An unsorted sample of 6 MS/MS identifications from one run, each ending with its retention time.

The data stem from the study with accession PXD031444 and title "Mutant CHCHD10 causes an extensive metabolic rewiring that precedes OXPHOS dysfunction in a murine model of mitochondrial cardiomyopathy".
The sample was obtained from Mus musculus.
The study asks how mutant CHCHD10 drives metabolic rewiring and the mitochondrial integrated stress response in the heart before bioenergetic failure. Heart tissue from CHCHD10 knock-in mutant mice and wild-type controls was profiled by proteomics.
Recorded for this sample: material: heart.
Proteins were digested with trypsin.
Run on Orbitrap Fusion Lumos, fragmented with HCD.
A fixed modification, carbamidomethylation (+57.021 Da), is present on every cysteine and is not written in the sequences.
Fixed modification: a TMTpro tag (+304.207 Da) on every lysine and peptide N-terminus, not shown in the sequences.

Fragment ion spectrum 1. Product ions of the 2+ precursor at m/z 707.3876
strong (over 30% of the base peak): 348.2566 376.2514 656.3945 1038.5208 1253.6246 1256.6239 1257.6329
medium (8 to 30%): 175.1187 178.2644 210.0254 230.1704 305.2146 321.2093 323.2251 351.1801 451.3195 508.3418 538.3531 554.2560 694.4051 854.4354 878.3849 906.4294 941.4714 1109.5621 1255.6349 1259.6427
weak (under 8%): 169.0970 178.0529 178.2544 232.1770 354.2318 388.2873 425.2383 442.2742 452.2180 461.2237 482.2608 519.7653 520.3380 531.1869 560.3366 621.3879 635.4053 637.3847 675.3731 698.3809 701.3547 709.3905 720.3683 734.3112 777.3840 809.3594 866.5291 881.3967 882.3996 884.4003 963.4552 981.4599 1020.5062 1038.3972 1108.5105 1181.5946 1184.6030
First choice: APSCGEGK (prob. 0.99)
Fragment matches: 451.3195 -> y1; 508.3418 -> y2; 637.3847 -> y3; 694.4051 -> y4; 854.4354 -> y5; 941.4714 -> y6; 1038.5208 -> y7; 519.7653 -> y7(2+); 376.2514 -> b1; 560.3366 -> b3; 720.3683 -> b4; 777.3840 -> b5; 906.4294 -> b6; 963.4552 -> b7; 1020.5062 -> y7-18; 348.2566 -> a1; 698.3809 -> parent-18(2+); 531.1869 -> internal PSCGE; 305.2146 -> cleaved tag
Recorded at 17.2 min

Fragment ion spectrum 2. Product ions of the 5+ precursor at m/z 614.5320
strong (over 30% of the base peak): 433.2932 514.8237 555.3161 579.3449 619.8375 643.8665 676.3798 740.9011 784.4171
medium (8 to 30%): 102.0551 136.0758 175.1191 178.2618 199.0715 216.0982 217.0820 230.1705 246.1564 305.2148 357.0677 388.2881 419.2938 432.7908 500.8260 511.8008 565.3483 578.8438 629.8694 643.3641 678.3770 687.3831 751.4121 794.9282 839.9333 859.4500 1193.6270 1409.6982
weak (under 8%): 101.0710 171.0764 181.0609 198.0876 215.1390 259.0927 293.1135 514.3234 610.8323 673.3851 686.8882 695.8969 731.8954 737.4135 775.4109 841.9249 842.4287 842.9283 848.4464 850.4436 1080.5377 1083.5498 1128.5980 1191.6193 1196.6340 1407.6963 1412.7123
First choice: QKYEESQSELESSQKEAR (prob. 0.99)
Fragment matches: 175.1191 -> y1; 246.1564 -> y2; 511.8008 -> y6(2+); 555.3161 -> y7(2+); 619.8375 -> y8(2+); 676.3798 -> y9(2+); 740.9011 -> y10(2+); 784.4171 -> y11(2+); 848.4464 -> y12(2+); 433.2932 -> b2(2+); 514.8237 -> b3(2+); 579.3449 -> b4(2+); 643.8665 -> b5(2+); 687.3831 -> b6(2+); 751.4121 -> b7(2+); 794.9282 -> b8(2+); 859.4500 -> b9(2+); 610.8323 -> y8-18(2+); 731.8954 -> y10-18(2+); 775.4109 -> y11-18(2+); 839.9333 -> y12-17(2+); 678.3770 -> b6-18(2+); 850.4436 -> b9-18(2+); 198.0876 -> internal SQ-18; 199.0715 -> internal ES-18; 216.0982 -> internal SQ; 217.0820 -> internal ES; 259.0927 -> internal EE; 293.1135 -> internal YE; 101.0710 -> immonium Q; 102.0551 -> immonium E; 136.0758 -> immonium Y; 305.2148 -> cleaved tag
Recorded at 30.9 min

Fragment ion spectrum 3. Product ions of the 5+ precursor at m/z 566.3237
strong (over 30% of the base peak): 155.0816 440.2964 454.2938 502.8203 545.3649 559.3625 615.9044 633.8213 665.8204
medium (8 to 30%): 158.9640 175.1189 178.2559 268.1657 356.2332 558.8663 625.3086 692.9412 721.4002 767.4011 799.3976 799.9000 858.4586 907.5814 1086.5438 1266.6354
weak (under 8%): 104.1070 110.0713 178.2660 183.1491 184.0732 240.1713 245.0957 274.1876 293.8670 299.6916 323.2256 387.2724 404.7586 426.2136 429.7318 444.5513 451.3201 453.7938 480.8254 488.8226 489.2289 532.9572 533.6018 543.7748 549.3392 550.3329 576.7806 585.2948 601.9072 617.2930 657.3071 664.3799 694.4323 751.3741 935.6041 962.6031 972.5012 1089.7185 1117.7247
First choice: HRIPVPILPGLPM(ox)NNHGNYIVR (prob. 0.99)
Fragment matches: 175.1189 -> y1; 274.1876 -> y2; 387.2724 -> y3; 550.3329 -> y4; 664.3799 -> y5; 721.4002 -> y6; 858.4586 -> y7; 429.7318 -> y7(2+); 972.5012 -> y8; 1086.5438 -> y9; 543.7748 -> y9(2+); 617.2930 -> y10(2+); 665.8204 -> y11(2+); 799.3976 -> y14(2+); 299.6916 -> b2(2+); 356.2332 -> b3(2+); 404.7586 -> b4(2+); 907.5814 -> b5; 454.2938 -> b5(2+); 502.8203 -> b6(2+); 1117.7247 -> b7; 559.3625 -> b7(2+); 615.9044 -> b8(2+); 692.9412 -> b10(2+); 585.2948 -> y10-64(2+); 1266.6354 -> y11-64; 633.8213 -> y11-64(2+); 657.3071 -> y11-17(2+); 767.4011 -> y14-64(2+); 694.4323 -> b3-17; 1089.7185 -> a7; 155.0816 -> internal PG; 245.0957 -> internal PM(ox); 268.1657 -> internal LPG; 110.0713 -> immonium H; 799.9000 -> y14(2+) 13C
Recorded at 62.5 min

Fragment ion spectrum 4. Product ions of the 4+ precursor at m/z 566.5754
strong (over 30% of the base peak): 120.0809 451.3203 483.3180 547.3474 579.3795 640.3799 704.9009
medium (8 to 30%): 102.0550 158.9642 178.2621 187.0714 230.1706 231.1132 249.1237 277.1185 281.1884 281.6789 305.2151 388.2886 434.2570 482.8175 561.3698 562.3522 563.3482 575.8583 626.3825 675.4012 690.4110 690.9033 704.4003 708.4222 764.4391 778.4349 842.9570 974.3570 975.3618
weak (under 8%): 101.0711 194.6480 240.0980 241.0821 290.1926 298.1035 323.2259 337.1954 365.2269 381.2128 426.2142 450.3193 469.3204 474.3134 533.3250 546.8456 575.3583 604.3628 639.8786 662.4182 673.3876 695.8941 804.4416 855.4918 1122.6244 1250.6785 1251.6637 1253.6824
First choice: EVKQGEEFEQK (prob. 0.99)
Fragment matches: 451.3203 -> y1; 579.3795 -> y2; 290.1926 -> y2(2+); 708.4222 -> y3; 855.4918 -> y4; 434.2570 -> b1; 533.3250 -> b2; 483.3180 -> b3(2+); 547.3474 -> b4(2+); 575.8583 -> b5(2+); 640.3799 -> b6(2+); 704.9009 -> b7(2+); 778.4349 -> b8(2+); 842.9570 -> b9(2+); 561.3698 -> y2-18; 562.3522 -> y2-17; 281.6789 -> y2-17(2+); 690.4110 -> y3-18; 474.3134 -> b3-18(2+); 695.8941 -> b7-18(2+); 187.0714 -> internal GE; 249.1237 -> internal EF-28; 277.1185 -> internal EF; 101.0711 -> immonium Q; 102.0550 -> immonium E; 120.0809 -> immonium F; 305.2151 -> cleaved tag
Recorded at 36.5 min

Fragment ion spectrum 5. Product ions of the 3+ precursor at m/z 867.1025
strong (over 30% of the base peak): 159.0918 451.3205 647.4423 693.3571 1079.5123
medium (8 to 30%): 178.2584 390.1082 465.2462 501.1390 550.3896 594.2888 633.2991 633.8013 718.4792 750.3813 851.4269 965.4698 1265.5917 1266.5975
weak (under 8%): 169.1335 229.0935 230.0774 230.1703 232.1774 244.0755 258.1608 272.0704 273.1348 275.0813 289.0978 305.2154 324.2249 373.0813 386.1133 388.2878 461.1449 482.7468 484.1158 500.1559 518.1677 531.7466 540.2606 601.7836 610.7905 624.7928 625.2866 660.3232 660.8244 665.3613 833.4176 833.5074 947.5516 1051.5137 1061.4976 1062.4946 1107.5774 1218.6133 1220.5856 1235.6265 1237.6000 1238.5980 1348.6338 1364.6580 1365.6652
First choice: CEVGTNNWVQCNDAPVK (prob. 0.99)
Fragment matches: 451.3205 -> y1; 550.3896 -> y2; 647.4423 -> y3; 324.2249 -> y3(2+); 718.4792 -> y4; 833.5074 -> y5; 947.5516 -> y6; 1107.5774 -> y7; 465.2462 -> b1; 594.2888 -> b2; 693.3571 -> b3; 750.3813 -> b4; 851.4269 -> b5; 965.4698 -> b6; 1079.5123 -> b7; 1265.5917 -> b8; 1364.6580 -> b9; 1218.6133 -> y8-17; 833.4176 -> b5-18; 1061.4976 -> b7-18; 1062.4946 -> b7-17; 665.3613 -> a3; 1051.5137 -> a7; 1237.6000 -> a8; 229.0935 -> internal NN; 230.0774 -> internal ND; 275.0813 -> internal CN; 289.0978 -> internal QC; 390.1082 -> internal CND; 461.1449 -> internal CNDA; 518.1677 -> internal QCND; 159.0918 -> immonium W; 305.2154 -> cleaved tag; 1238.5980 -> a8 13C; 1266.5975 -> b8 13C; 1365.6652 -> b9 13C
Recorded at 53.7 min

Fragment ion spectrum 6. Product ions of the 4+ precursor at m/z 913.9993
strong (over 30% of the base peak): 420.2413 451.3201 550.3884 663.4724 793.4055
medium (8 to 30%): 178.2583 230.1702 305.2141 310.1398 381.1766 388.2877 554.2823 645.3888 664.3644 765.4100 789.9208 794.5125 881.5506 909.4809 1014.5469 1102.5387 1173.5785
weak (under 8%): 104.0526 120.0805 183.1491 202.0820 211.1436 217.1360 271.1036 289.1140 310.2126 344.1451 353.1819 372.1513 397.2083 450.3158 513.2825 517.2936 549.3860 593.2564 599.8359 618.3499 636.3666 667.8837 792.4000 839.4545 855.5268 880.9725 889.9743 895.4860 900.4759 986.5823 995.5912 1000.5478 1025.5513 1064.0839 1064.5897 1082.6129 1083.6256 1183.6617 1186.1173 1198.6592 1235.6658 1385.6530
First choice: DPFEPPDAPDKPIVEDVTSNSMLVK (prob. 0.99)
Fragment matches: 451.3201 -> y1; 550.3884 -> y2; 663.4724 -> y3; 794.5125 -> y4; 881.5506 -> y5; 995.5912 -> y6; 1082.6129 -> y7; 1183.6617 -> y8; 420.2413 -> b1; 517.2936 -> b2; 664.3644 -> b3; 793.4055 -> b4; 1102.5387 -> b7; 1173.5785 -> b8; 1385.6530 -> b10; 909.4809 -> b11(2+); 1014.5469 -> b13(2+); 1064.0839 -> b14(2+); 1186.1173 -> b16(2+); 900.4759 -> b11-18(2+); 636.3666 -> a3; 765.4100 -> a4; 183.1491 -> internal PI-28; 202.0820 -> internal SN; 211.1436 -> internal PI; 271.1036 -> internal SNS-18; 289.1140 -> internal SNS; 310.1398 -> internal PPD; 310.2126 -> internal PIV; 344.1451 -> internal VED; 381.1766 -> internal PPDA; 554.2823 -> internal PIVED; 593.2564 -> internal PPDAPD; 645.3888 -> internal PDK; 855.5268 -> internal PDKPI; 104.0526 -> immonium M; 120.0805 -> immonium F; 305.2141 -> cleaved tag; 1064.5897 -> b14(2+) 13C; 1083.6256 -> y7 13C
Recorded at 90.6 min